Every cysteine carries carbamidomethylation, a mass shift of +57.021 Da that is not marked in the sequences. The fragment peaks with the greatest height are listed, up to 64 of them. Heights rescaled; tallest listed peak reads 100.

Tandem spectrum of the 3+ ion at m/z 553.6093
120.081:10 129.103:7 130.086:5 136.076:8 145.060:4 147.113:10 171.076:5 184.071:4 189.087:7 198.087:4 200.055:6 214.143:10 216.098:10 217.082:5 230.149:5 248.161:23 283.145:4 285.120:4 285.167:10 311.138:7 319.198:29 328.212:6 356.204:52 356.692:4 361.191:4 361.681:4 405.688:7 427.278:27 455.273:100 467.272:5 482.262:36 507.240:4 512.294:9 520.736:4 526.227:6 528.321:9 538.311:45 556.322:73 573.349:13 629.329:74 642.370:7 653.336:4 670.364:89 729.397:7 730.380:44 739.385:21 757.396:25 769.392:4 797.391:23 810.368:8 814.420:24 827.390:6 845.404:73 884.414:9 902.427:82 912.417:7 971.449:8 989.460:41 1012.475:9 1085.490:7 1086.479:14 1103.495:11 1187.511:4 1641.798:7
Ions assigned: 147.113 [y1], 248.161 [y2], 319.198 [y3], 482.262 [y4], 629.329 [y5], 730.380 [y6], 845.404 [y7], 902.427 [y8], 989.460 [y9], 1103.495 [y10], 285.167 [b2], 356.204 [b3], 455.273 [b4], 556.322 [b5], 670.364 [b6], 757.396 [b7], 814.420 [b8], 129.103 [y1-H2O], 130.086 [y1-NH3], 230.149 [y2-H2O], 356.692 [y6-H2O^2], 827.390 [y7-H2O], 884.414 [y8-H2O], 971.449 [y9-H2O], 1085.490 [y10-H2O], 1086.479 [y10-NH3], 538.311 [b5-H2O], 653.336 [b6-NH3], 739.385 [b7-H2O], 797.391 [b8-NH3], 912.417 [b9-NH3], 1012.475 [b10-H2O], 507.240 [b10-NH3^2], 328.212 [a3], 427.278 [a4], 642.370 [a6], 729.397 [a7], 145.060 [internal SG], 189.087 [internal N(deam)T-CO], 198.087 [internal TN-H2O], 216.098 [internal TN], 217.082 [internal N(deam)T], 283.145 [internal FY-CO], 311.138 [internal FY], 120.081 [imm. F], 136.076 [imm. Y]
Top hit: RQAVTNSGN(deam)TFYATK
Confidence: 0.99
Chemical formula: C71H111N21O25; Monoisotopic mass: 1657.8060 Da; Intensity explained: 90%; Stretches of unproven order: R1-Q2

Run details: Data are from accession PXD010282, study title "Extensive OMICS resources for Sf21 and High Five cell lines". Organisms in this study: Spodoptera frugiperda and Trichoplusia ni. Digested with trypsin. The peak lists were processed by MaxQuant, which moves fragments of known charge to their 1+ m/z.